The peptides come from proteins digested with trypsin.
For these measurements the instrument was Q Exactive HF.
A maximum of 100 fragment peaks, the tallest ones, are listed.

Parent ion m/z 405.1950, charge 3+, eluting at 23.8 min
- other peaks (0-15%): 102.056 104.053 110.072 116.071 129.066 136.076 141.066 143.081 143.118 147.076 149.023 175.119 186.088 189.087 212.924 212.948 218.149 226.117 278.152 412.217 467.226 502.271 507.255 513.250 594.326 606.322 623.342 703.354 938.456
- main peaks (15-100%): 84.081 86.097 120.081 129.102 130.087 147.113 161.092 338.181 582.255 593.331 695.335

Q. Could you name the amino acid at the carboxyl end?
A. R = arginine.

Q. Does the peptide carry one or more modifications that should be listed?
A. No modifications to list.

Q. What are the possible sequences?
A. TSSDKLDEYR, probability 99%

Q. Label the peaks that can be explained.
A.
imm K-NH3 84.081
imm L/I 86.097
y5 695.335
a2 161.092
y4 582.255
y2 338.181
imm Y 136.076
y3 467.226
y1 175.119
y8^2 513.250
b2 189.087
imm E 102.056
y6^2 412.217
y7 938.456

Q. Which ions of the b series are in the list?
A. b2.